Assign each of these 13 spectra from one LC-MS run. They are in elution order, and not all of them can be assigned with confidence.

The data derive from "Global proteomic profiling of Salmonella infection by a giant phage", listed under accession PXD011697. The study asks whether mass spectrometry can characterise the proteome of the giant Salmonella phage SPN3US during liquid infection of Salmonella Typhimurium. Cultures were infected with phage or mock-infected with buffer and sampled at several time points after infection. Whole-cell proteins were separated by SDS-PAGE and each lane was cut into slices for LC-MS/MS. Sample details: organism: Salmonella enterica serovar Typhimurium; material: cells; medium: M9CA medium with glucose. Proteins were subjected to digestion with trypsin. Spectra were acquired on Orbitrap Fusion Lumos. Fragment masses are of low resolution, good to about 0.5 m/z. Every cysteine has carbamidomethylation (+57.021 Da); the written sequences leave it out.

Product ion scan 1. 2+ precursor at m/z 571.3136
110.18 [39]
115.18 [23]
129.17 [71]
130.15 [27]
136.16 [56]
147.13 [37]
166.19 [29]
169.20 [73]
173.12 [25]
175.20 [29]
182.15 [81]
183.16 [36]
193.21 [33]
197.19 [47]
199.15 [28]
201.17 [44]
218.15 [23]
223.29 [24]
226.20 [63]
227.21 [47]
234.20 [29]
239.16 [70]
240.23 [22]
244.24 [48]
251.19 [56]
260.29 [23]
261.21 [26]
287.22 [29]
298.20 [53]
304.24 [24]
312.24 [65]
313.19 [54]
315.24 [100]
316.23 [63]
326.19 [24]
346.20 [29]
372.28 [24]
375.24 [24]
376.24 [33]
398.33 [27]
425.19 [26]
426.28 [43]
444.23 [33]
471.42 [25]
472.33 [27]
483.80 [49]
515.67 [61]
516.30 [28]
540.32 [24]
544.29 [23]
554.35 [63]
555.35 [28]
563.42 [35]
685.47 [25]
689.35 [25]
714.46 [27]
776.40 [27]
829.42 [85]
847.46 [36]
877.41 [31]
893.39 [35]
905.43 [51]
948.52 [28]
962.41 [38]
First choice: unassigned

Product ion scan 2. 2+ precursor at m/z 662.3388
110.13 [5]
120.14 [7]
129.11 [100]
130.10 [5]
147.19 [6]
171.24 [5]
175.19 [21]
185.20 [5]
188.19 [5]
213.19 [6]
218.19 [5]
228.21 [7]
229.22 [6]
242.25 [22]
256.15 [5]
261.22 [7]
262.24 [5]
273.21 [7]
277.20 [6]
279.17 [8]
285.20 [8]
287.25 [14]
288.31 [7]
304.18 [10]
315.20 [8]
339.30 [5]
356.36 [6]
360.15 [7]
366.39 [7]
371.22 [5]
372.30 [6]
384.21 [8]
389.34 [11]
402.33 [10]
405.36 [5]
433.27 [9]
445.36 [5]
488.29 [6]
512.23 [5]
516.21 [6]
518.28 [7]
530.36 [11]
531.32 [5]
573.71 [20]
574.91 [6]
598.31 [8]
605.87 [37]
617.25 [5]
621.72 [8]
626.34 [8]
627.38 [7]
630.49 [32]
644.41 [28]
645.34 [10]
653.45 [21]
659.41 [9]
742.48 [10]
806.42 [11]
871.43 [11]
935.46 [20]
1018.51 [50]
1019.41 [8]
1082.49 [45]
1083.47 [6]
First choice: IKFEM(+15.99)EQNLR (0.99)
PTMs: oxidation on M5 | Chemical formula: C57H94N16O18S | Cleavages seen: 8 of 9 | Order not shown by the fragments: N8-L9
Fragment annotation:
110.13 [5] n/a
120.14 [7] immonium F
129.11 [100] n/a
130.10 [5] n/a
147.19 [6] n/a
171.24 [5] n/a
175.19 [21] y1
185.20 [5] n/a
188.19 [5] n/a
213.19 [6] n/a
218.19 [5] n/a
228.21 [7] n/a
229.22 [6] n/a
242.25 [22] b2
256.15 [5] n/a
261.22 [7] n/a
262.24 [5] n/a
273.21 [7] n/a
277.20 [6] n/a
279.17 [8] n/a
285.20 [8] n/a
287.25 [14] n/a
288.31 [7] n/a
304.18 [10] n/a
315.20 [8] n/a
339.30 [5] n/a
356.36 [6] n/a
360.15 [7] n/a
366.39 [7] n/a
371.22 [5] b3-H2O
372.30 [6] b3-NH3
384.21 [8] y3-H2O
389.34 [11] b3
402.33 [10] y3
405.36 [5] n/a
433.27 [9] n/a
445.36 [5] n/a
488.29 [6] n/a
512.23 [5] n/a
516.21 [6] n/a
518.28 [7] b4
530.36 [11] y4
531.32 [5] y4 13C
573.71 [20] n/a
574.91 [6] n/a
598.31 [8] n/a
605.87 [37] y9++
617.25 [5] n/a
621.72 [8] n/a
626.34 [8] n/a
627.38 [7] n/a
630.49 [32] n/a
644.41 [28] n/a
645.34 [10] n/a
653.45 [21] prec-H2O++
659.41 [9] y5
742.48 [10] n/a
806.42 [11] y6
871.43 [11] n/a
935.46 [20] y7
1018.51 [50] b8-H2O
1019.41 [8] b8-H2O 13C
1082.49 [45] y8
1083.47 [6] y8 13C

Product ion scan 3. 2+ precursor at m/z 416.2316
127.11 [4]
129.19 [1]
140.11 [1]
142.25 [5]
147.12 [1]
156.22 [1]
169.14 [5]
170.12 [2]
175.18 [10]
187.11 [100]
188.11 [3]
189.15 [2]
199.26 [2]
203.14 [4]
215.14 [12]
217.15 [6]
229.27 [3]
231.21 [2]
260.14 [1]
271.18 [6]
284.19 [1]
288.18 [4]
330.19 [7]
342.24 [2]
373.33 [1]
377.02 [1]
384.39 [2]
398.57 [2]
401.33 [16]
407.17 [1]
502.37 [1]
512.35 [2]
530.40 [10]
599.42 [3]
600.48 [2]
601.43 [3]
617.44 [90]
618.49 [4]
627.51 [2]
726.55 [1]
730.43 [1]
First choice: DVSEIIR (0.85)
PTMs: none | Chemical formula: C35H62N10O13 | Cleavages seen: 5 of 6 | Order not shown by the fragments: D1-V2
Fragment annotation:
127.11 [4] n/a
129.19 [1] n/a
140.11 [1] n/a
142.25 [5] n/a
147.12 [1] n/a
156.22 [1] n/a
169.14 [5] n/a
170.12 [2] n/a
175.18 [10] y1
187.11 [100] a2
188.11 [3] n/a
189.15 [2] n/a
199.26 [2] n/a
203.14 [4] n/a
215.14 [12] b2
217.15 [6] n/a
229.27 [3] n/a
231.21 [2] n/a
260.14 [1] n/a
271.18 [6] y2-NH3
284.19 [1] n/a
288.18 [4] y2
330.19 [7] n/a
342.24 [2] n/a
373.33 [1] n/a
377.02 [1] n/a
384.39 [2] y3-NH3
398.57 [2] n/a
401.33 [16] y3
407.17 [1] n/a
502.37 [1] n/a
512.35 [2] n/a
530.40 [10] y4
599.42 [3] y5-H2O
600.48 [2] n/a
601.43 [3] n/a
617.44 [90] y5
618.49 [4] y5 13C
627.51 [2] n/a
726.55 [1] n/a
730.43 [1] n/a

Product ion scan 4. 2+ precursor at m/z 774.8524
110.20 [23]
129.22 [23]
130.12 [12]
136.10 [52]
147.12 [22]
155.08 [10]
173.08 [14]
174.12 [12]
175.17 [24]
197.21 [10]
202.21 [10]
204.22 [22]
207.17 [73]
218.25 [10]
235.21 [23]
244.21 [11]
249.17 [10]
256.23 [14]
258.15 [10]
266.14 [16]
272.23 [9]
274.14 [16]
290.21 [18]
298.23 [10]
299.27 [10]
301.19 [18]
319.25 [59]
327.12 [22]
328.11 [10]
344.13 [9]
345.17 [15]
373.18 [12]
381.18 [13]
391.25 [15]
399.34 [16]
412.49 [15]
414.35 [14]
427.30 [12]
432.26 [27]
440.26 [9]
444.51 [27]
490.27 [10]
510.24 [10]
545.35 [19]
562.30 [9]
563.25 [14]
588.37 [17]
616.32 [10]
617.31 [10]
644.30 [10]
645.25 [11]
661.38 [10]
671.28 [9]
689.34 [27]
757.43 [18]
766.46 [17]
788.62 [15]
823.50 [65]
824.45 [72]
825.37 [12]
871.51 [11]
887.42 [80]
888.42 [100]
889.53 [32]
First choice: no confident match

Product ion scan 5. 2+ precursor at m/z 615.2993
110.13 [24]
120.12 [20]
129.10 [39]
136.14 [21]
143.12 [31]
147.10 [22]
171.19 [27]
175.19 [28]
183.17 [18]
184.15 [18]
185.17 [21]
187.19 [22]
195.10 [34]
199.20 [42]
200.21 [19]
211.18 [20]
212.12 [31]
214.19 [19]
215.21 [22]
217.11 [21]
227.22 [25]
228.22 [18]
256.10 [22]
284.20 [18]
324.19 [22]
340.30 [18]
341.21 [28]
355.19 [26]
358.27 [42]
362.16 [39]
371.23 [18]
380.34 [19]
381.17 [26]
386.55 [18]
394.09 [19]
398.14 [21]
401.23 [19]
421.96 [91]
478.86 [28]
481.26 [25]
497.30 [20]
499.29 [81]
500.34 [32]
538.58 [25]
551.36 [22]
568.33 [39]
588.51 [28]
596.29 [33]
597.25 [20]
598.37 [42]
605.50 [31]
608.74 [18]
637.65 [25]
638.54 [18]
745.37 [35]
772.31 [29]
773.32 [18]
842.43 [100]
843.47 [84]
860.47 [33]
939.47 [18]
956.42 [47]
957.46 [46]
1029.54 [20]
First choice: no confident match

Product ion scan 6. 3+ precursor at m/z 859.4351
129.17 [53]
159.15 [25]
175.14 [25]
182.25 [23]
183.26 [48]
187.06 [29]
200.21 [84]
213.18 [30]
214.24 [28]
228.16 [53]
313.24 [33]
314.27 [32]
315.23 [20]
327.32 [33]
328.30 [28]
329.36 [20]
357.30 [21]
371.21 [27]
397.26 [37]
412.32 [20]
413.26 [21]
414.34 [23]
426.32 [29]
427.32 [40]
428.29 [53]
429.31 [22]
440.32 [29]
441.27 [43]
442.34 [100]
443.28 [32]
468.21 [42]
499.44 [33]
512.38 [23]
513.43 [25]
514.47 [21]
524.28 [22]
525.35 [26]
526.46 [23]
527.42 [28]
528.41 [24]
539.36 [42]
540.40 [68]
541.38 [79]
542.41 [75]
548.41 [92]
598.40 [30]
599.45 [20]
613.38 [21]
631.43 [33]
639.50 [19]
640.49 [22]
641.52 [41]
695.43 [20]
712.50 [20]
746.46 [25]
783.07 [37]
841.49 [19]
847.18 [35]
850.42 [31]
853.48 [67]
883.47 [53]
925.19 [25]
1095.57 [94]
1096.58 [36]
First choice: QVEGALEGVKPDASVPDHDTELLR isolated at M+1 (0.90)
PTMs: none | Chemical formula: C110H179N31O40 | Cleavages seen: 11 of 23 | Order not shown by the fragments: Q1-V2, A5-L6, G8-K10, P11-A13, S14-V15, P16-H18, T20-L23
Fragment annotation:
129.17 [53] n/a
159.15 [25] n/a
175.14 [25] y1
182.25 [23] n/a
183.26 [48] n/a
187.06 [29] n/a
200.21 [84] a2
213.18 [30] n/a
214.24 [28] n/a
228.16 [53] b2
313.24 [33] n/a
314.27 [32] n/a
315.23 [20] n/a
327.32 [33] n/a
328.30 [28] n/a
329.36 [20] n/a
357.30 [21] b3
371.21 [27] n/a
397.26 [37] n/a
412.32 [20] n/a
413.26 [21] n/a
414.34 [23] b4
426.32 [29] n/a
427.32 [40] n/a
428.29 [53] n/a
429.31 [22] n/a
440.32 [29] n/a
441.27 [43] n/a
442.34 [100] y7++ or b9++
443.28 [32] n/a
468.21 [42] b5-NH3
499.44 [33] n/a
512.38 [23] y4-H2O
513.43 [25] n/a
514.47 [21] n/a
524.28 [22] n/a
525.35 [26] n/a
526.46 [23] n/a
527.42 [28] n/a
528.41 [24] n/a
539.36 [42] n/a
540.40 [68] n/a
541.38 [79] n/a
542.41 [75] n/a
548.41 [92] y9++
598.40 [30] b6
599.45 [20] n/a
613.38 [21] y5-H2O
631.43 [33] y5
639.50 [19] n/a
640.49 [22] n/a
641.52 [41] y11++
695.43 [20] n/a
712.50 [20] n/a
746.46 [25] y6
783.07 [37] y14++
841.49 [19] n/a
847.18 [35] y15++ or b17++
850.42 [31] n/a
853.48 [67] prec-H2O+++
883.47 [53] y7 or b9
925.19 [25] y17++
1095.57 [94] y9
1096.58 [36] y9 13C

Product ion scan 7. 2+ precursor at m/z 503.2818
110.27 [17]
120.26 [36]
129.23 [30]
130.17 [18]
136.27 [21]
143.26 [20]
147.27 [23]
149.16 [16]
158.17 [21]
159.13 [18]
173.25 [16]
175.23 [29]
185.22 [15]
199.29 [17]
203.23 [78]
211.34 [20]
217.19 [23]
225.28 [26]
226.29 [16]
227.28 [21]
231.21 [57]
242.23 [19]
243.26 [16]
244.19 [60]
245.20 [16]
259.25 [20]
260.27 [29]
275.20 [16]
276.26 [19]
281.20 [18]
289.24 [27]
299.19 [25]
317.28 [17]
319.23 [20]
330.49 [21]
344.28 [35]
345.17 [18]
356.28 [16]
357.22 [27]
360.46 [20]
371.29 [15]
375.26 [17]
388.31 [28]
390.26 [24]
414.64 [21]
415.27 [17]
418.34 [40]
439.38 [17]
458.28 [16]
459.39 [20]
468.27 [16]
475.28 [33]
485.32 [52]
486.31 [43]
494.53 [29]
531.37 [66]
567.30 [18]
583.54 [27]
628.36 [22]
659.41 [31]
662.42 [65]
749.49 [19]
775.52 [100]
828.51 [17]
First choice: MVLMIVSGR (0.90)
PTMs: none | Chemical formula: C43H80N12O11S2 | Cleavages seen: 6 of 8 | Order not shown by the fragments: M1-V2, S7-G8
Fragment annotation:
110.27 [17] n/a
120.26 [36] n/a
129.23 [30] n/a
130.17 [18] n/a
136.27 [21] n/a
143.26 [20] n/a
147.27 [23] n/a
149.16 [16] n/a
158.17 [21] y1-NH3
159.13 [18] n/a
173.25 [16] n/a
175.23 [29] y1
185.22 [15] n/a
199.29 [17] n/a
203.23 [78] a2
211.34 [20] n/a
217.19 [23] n/a
225.28 [26] n/a
226.29 [16] n/a
227.28 [21] n/a
231.21 [57] b2
242.23 [19] n/a
243.26 [16] n/a
244.19 [60] n/a
245.20 [16] n/a
259.25 [20] n/a
260.27 [29] n/a
275.20 [16] n/a
276.26 [19] n/a
281.20 [18] n/a
289.24 [27] n/a
299.19 [25] n/a
317.28 [17] n/a
319.23 [20] y3
330.49 [21] n/a
344.28 [35] b3
345.17 [18] n/a
356.28 [16] n/a
357.22 [27] n/a
360.46 [20] n/a
371.29 [15] n/a
375.26 [17] n/a
388.31 [28] y7++
390.26 [24] n/a
414.64 [21] n/a
415.27 [17] n/a
418.34 [40] y4
439.38 [17] n/a
458.28 [16] n/a
459.39 [20] n/a
468.27 [16] n/a
475.28 [33] b4
485.32 [52] n/a
486.31 [43] n/a
494.53 [29] prec-H2O++
531.37 [66] y5
567.30 [18] n/a
583.54 [27] n/a
628.36 [22] n/a
659.41 [31] n/a
662.42 [65] y6
749.49 [19] n/a
775.52 [100] y7
828.51 [17] n/a

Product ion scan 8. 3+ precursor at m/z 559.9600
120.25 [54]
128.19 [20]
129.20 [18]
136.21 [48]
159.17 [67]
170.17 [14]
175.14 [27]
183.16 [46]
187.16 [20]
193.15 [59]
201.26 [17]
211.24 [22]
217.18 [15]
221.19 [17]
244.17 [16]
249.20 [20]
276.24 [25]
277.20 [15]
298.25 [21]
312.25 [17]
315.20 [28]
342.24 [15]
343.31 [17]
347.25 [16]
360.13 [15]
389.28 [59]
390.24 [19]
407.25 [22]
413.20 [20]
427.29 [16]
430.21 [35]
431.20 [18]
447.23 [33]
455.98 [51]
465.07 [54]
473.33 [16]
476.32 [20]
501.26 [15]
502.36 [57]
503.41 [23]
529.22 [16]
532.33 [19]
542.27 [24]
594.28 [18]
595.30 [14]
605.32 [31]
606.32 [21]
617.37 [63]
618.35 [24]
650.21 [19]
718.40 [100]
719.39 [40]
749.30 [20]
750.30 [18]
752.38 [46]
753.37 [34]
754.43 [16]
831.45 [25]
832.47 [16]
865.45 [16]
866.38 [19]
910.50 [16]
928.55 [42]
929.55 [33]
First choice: unidentified

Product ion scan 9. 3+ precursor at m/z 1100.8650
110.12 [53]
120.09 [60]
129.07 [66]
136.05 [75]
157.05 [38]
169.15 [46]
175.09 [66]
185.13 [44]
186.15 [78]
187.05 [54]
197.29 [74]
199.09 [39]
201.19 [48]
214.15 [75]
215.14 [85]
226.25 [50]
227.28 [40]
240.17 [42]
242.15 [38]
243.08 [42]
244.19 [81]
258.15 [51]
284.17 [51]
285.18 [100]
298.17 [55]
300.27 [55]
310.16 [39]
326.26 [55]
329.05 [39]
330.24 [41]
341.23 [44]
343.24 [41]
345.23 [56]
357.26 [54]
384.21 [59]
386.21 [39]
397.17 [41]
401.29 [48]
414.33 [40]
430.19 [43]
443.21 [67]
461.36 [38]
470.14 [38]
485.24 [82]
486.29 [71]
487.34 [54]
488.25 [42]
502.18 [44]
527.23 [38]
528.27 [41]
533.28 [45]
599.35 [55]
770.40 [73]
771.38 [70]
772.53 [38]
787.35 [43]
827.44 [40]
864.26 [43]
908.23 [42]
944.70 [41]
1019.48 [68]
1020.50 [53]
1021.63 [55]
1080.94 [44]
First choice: none found

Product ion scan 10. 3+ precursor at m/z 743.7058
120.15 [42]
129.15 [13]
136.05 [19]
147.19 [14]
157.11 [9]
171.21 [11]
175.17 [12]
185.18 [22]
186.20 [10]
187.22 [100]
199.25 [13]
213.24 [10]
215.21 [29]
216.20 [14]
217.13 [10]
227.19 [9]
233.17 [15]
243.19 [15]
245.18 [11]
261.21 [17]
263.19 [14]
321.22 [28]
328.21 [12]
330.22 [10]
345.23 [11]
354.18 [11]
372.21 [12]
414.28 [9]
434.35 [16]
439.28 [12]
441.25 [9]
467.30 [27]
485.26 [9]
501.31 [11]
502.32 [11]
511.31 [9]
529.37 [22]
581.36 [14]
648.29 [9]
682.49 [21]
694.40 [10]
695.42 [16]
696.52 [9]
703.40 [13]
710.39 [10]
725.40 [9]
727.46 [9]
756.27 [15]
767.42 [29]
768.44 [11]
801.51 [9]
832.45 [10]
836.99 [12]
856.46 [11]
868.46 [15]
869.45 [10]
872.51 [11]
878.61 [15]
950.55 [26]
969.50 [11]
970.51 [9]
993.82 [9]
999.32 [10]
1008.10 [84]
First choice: unidentified

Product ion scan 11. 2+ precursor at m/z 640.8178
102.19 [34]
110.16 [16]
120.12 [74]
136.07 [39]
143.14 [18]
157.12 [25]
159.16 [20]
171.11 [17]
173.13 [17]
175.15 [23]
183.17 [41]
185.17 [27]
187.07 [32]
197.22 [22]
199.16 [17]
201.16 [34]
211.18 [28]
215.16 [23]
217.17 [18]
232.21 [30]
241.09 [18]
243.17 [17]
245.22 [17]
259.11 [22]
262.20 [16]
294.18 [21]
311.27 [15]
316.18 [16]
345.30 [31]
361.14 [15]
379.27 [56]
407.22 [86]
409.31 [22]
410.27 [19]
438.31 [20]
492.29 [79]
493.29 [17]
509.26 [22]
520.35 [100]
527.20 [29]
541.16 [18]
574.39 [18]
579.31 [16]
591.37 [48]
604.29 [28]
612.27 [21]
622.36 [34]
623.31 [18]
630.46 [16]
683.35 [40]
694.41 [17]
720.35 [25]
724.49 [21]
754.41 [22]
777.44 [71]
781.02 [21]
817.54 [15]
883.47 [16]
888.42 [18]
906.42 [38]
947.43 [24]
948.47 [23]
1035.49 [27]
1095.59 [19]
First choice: no peptide assigned

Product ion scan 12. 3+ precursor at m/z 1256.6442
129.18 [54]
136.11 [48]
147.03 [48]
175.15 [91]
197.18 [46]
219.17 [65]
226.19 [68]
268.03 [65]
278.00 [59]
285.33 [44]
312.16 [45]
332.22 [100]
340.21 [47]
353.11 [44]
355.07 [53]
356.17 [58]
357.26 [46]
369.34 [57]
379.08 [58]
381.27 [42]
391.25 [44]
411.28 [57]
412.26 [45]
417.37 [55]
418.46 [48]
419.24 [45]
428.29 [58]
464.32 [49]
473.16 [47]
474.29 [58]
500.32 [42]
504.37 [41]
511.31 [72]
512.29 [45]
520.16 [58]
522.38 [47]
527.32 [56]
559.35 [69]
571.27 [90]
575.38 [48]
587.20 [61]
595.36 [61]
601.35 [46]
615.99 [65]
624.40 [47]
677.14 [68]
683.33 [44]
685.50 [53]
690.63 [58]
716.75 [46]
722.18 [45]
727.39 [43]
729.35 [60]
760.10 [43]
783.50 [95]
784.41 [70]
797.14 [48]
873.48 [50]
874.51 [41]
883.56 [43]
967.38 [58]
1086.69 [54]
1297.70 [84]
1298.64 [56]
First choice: no peptide assigned

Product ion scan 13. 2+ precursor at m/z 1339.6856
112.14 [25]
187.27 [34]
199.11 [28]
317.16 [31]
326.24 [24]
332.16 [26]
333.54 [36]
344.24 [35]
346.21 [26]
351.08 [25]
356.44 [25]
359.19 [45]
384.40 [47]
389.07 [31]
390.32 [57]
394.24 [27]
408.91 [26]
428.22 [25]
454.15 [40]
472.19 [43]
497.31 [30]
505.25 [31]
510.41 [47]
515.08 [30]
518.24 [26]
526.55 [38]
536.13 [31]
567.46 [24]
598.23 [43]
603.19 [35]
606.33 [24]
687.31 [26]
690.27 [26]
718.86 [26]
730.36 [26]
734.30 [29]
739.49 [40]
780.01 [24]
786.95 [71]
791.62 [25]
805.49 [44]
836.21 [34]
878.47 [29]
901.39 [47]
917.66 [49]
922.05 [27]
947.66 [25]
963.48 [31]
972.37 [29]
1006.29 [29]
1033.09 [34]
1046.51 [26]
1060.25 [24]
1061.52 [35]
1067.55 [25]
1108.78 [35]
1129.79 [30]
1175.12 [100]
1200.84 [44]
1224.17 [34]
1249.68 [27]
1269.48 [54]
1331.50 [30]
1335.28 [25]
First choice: unidentified